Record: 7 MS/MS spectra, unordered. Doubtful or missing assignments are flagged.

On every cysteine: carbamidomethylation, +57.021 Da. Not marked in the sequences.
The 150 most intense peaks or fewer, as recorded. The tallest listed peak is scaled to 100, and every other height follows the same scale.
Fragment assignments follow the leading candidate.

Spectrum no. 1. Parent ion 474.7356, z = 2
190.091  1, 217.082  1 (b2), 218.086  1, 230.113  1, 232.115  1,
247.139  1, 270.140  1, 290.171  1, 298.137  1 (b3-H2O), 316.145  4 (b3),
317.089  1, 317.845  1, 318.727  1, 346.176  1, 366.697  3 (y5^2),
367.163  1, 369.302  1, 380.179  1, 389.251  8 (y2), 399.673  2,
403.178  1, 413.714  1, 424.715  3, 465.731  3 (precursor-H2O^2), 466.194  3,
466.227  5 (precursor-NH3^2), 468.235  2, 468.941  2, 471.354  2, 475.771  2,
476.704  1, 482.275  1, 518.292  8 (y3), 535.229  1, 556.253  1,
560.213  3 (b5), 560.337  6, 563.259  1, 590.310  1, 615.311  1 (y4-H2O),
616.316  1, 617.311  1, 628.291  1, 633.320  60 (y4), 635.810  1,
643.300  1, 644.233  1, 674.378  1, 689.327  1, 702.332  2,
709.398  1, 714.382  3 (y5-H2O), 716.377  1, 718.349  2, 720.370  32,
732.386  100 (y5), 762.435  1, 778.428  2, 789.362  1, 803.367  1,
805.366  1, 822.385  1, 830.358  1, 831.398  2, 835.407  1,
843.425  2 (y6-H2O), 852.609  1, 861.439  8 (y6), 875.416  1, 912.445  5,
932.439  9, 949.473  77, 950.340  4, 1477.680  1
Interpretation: SEVDEK[+86.0368]R
Estimated confidence: fairly confident, 90%
Intensity explained: 51%
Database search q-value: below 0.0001
Source protein: Dystonin (Dst, Q91ZU6)
Position in protein: 1219-1225
Observed mass: 947.457 Da

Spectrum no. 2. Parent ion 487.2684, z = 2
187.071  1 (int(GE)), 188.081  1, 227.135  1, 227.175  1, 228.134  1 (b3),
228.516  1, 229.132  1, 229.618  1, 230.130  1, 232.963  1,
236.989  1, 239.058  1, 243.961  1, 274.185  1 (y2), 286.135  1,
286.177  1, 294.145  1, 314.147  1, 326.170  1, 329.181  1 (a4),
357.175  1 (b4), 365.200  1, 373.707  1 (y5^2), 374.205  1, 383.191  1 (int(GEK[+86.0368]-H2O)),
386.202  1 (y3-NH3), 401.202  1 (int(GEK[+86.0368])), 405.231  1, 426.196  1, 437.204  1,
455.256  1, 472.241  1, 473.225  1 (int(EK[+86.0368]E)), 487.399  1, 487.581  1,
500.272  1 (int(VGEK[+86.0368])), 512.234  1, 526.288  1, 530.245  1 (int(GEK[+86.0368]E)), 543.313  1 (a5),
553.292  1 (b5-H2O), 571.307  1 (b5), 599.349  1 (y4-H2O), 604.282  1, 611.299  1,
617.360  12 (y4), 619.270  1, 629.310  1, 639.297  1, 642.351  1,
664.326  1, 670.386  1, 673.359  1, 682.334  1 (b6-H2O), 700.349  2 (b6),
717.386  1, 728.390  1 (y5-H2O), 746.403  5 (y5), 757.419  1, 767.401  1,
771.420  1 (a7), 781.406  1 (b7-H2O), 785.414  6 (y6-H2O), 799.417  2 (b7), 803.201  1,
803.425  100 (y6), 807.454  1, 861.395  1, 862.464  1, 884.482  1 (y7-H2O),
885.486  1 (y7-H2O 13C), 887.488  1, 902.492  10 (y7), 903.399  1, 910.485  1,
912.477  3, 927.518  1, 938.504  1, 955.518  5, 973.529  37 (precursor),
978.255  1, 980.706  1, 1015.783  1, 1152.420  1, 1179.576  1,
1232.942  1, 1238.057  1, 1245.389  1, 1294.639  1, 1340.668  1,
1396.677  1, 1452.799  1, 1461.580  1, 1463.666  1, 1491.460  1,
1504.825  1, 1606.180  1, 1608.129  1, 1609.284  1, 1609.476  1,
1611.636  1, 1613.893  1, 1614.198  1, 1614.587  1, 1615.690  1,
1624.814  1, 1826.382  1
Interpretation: AVGEK[+86.0368]EVR
Estimated confidence: fairly confident, 90%
Intensity explained: 92%
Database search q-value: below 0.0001
Source protein: NADH dehydrogenase [ubiquinone] 1 alpha subcomplex subunit 9, mitochondrial (Ndufa9, Q9DC69)
Position in protein: 185-192
Observed mass: 972.522 Da

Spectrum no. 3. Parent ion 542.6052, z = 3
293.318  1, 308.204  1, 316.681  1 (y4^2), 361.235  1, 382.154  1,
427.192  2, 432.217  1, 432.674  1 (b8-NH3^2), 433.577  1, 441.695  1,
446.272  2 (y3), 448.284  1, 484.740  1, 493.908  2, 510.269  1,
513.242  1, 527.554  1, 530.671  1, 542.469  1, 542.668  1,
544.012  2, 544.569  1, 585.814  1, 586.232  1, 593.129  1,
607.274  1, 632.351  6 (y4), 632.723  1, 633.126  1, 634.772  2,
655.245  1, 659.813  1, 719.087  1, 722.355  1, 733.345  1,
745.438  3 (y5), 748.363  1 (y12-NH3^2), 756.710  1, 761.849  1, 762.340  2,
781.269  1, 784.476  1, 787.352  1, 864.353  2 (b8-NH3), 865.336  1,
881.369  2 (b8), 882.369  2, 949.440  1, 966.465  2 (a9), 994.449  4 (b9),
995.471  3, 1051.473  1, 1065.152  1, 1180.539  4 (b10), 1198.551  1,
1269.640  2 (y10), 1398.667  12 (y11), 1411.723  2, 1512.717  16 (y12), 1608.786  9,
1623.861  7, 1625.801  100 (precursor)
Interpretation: LNENHSGELWK[+86.0368]GR
Estimated confidence: fairly confident, 90%
Intensity explained: 72%
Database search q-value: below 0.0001
Source protein: Scaffold protein ILK (Ilk, O55222)
Position in protein: 199-211
Observed mass: 1624.794 Da

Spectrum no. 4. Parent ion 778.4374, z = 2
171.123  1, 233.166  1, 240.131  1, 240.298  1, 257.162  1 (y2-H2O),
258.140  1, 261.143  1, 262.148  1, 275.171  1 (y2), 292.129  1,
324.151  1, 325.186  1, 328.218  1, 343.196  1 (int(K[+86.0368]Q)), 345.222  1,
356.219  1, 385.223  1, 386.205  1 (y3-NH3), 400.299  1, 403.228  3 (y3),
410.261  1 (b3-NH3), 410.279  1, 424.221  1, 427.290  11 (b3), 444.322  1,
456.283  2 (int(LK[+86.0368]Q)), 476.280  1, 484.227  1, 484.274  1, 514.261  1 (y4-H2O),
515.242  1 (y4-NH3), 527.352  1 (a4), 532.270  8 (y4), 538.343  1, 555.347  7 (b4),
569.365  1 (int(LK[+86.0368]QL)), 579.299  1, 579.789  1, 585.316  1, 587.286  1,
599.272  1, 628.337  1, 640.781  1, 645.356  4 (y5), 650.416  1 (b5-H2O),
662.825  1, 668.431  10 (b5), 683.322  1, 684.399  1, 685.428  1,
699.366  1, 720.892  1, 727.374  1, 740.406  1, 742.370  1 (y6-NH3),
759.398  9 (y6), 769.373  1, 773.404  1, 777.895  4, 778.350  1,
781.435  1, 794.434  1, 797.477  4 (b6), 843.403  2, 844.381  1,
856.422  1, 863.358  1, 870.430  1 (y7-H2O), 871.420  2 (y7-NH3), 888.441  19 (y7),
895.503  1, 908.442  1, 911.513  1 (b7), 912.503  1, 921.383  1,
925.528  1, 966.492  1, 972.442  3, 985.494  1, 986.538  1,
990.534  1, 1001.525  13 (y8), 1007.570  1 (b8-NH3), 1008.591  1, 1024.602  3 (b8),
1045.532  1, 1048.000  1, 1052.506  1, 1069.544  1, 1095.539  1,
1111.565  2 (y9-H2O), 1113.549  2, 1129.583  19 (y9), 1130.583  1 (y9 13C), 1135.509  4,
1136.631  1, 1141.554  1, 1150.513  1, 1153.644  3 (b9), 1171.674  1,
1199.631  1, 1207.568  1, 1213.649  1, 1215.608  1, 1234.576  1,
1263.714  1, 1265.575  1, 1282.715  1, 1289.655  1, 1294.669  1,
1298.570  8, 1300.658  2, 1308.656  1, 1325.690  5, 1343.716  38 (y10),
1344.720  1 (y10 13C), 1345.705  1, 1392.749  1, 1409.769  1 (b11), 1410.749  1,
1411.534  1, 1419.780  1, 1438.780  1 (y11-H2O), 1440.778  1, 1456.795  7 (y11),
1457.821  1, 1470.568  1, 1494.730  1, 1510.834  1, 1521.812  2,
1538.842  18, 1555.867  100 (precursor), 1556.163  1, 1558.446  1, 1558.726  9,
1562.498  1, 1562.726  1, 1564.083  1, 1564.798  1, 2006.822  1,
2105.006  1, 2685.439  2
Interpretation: VLK[+86.0368]QLENLEQQK
Estimated confidence: fairly confident, 90%
Intensity explained: 73%
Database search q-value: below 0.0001
Source protein: V-type proton ATPase subunit H (Atp6v1h, Q8BVE3)
Position in protein: 314-325
Observed mass: 1554.860 Da

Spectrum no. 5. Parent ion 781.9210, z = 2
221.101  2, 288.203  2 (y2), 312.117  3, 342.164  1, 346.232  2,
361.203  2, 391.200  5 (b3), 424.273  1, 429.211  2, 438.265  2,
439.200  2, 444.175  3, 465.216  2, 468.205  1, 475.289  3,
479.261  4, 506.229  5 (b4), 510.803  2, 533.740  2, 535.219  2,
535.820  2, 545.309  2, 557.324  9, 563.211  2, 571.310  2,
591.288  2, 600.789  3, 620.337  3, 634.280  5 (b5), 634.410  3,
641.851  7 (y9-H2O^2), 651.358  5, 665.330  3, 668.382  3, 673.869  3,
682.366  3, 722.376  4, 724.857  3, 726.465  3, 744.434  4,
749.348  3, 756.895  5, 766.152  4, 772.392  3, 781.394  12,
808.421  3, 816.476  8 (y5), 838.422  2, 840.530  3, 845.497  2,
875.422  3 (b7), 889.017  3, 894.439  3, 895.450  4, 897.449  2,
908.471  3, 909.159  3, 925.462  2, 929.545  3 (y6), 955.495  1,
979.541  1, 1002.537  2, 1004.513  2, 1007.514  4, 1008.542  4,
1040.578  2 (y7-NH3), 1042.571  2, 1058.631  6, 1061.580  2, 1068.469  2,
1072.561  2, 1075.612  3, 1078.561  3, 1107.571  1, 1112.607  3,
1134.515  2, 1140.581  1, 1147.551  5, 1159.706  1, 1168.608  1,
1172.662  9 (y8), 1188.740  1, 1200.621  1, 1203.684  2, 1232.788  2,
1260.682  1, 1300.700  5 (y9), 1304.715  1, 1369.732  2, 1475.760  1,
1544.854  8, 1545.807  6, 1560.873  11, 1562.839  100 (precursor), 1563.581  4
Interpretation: VYQDQLQK[+86.0368]WIR
Estimated confidence: tentative, 40%
Lower-ranked matches: other (tentative, 60%)
Observed mass: 1561.827 Da

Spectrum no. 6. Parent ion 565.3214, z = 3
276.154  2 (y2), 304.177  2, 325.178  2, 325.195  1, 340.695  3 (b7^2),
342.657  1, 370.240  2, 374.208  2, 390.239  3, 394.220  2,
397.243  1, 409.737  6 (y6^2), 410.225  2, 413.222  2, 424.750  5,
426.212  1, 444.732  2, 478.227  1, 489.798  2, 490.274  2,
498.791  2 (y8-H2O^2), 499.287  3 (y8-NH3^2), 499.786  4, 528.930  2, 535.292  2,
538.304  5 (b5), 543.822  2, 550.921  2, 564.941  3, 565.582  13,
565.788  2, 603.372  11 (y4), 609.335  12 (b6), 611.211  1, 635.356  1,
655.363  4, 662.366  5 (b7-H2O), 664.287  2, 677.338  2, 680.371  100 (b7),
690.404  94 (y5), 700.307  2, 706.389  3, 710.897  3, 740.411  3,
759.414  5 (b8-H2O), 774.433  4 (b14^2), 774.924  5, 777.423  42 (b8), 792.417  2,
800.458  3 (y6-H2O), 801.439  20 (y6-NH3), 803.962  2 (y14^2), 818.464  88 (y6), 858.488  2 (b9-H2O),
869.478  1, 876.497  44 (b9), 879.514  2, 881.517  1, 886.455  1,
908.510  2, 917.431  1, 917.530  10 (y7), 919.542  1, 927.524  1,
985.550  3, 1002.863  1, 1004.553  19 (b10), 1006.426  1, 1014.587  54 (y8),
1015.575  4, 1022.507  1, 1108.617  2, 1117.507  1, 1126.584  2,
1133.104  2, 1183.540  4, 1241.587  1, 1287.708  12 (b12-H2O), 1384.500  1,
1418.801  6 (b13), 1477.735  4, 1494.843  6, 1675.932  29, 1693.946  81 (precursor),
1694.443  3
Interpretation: SLSHLAAPVQSK[+86.0368]LEK
Estimated confidence: fairly confident, 90%
Intensity explained: 79%
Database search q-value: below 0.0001
Source protein: Golgin subfamily A member 2 (Golga2, Q921M4)
Position in protein: 764-778
Observed mass: 1692.942 Da

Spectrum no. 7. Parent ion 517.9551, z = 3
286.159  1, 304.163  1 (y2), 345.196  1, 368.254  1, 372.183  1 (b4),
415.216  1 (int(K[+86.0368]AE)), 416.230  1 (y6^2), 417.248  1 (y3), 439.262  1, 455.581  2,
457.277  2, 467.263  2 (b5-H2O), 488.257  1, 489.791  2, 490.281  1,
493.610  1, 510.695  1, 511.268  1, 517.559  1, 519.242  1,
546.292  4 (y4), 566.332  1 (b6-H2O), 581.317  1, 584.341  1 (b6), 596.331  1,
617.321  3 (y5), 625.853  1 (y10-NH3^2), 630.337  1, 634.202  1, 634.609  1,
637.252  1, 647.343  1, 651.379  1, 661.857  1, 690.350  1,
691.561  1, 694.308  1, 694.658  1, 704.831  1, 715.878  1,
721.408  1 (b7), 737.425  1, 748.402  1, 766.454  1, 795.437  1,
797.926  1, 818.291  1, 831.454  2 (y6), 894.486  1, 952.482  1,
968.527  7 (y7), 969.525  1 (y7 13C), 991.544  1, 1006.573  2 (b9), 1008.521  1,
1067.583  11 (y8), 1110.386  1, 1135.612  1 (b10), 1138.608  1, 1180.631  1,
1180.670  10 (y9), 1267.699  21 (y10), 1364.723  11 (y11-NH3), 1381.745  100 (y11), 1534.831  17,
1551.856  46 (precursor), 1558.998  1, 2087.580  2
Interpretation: GLNSLVHK[+86.0368]AEIER
Estimated confidence: fairly confident, 90%
Intensity explained: 82%
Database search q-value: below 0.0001
Source protein: Sterile alpha motif domain-containing protein 9-like (Samd9l, Q69Z37)
Position in protein: 1460-1472
Observed mass: 1550.843 Da

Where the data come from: Species of origin: Mus musculus. Proteins were digested with trypsin. MS/MS acquired on timsTOF Pro. Peaks come from MaxQuant's processed lists, in which most multiply charged fragments are given as 1+.